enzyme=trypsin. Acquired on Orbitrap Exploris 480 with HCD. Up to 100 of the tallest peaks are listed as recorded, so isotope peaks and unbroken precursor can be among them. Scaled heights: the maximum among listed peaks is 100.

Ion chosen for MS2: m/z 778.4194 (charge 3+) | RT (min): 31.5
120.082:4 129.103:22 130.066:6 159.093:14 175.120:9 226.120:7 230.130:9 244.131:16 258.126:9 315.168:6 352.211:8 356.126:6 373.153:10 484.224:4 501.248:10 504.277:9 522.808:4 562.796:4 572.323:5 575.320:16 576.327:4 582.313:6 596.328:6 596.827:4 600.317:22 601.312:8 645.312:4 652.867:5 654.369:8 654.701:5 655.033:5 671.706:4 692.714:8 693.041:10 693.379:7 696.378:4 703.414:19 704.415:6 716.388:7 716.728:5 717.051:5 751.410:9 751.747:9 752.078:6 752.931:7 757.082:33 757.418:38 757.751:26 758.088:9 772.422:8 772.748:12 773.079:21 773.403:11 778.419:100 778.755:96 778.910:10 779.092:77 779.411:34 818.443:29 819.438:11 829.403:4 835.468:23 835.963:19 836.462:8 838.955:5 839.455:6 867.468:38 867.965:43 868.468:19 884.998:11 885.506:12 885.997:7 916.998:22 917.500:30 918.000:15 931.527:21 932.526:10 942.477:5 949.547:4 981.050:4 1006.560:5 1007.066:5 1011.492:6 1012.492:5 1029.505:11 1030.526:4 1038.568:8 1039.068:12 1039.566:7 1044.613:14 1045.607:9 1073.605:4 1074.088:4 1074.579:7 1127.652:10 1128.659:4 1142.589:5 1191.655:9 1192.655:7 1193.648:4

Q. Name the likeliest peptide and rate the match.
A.
- WADKVGGDISIM[Oxidation]LLDKASLER [almost certain, 99%]

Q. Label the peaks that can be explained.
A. 159.093 -> immonium W, 175.120 -> y1, 230.130 -> a2, 244.131 -> y4-NH3++, 258.126 -> b2, 315.168 -> int ADK, 352.211 -> y6++, 373.153 -> b3, 484.224 -> b4-NH3, 501.248 -> b4, 504.277 -> y4, 522.808 -> y9++, 562.796 -> b11-H2O++, 572.323 -> a5, 575.320 -> y5, 576.327 -> y5 13C, 582.313 -> b5-H2O, 596.328 -> y10++, 596.827 -> y10++ 13C, 600.317 -> b5, 645.312 -> b12++, 652.867 -> y11++, 654.369 -> y18+++, 654.701 -> y18+++ 13C, 655.033 -> y18+++ 13C2, 692.714 -> y19+++, 696.378 -> y12++, 703.414 -> y6, 704.415 -> y6 13C, 716.388 -> y20+++, 716.728 -> y20+++ 13C, 752.931 -> y13++, 757.082 -> parent-CH4SO+++, 757.418 -> parent-CH4SO+++ 13C, 757.751 -> parent-CH4SO+++ 13C2, 758.088 -> parent-CH4SO+++ 13C3, 772.422 -> parent-H2O+++, 778.419 -> parent+++, 778.755 -> parent+++ 13C, 779.092 -> parent+++ 13C2, 818.443 -> y7, 829.403 -> b8, 835.468 -> y16-CH4SO++, 835.963 -> y16-CH4SO++ 13C, 836.462 -> y16-CH4SO++ 13C2, 838.955 -> y15++, 839.455 -> y15++ 13C, 867.468 -> y16++, 867.965 -> y16++ 13C, 868.468 -> y16++ 13C2, 884.998 -> y17-CH4SO++, 885.506 -> y17-CH4SO++ 13C, 916.998 -> y17++, 917.500 -> y17++ 13C, 918.000 -> y17++ 13C2, 931.527 -> y8, 932.526 -> y8 13C, 942.477 -> b9, 981.050 -> y18++, 1006.560 -> y19-CH4SO++, 1007.066 -> y19-CH4SO++ 13C, 1011.492 -> b10-H2O, 1012.492 -> b10-H2O 13C, 1029.505 -> b10, 1038.568 -> y19++, 1039.068 -> y19++ 13C, 1039.566 -> y19++ 13C2, 1044.613 -> y9, 1045.607 -> y9 13C, 1074.088 -> y20++, 1127.652 -> y10-CH4SO, 1128.659 -> y10-CH4SO 13C, 1142.589 -> b11, 1191.655 -> y10, 1192.655 -> y10 13C, 1193.648 -> y10 13C2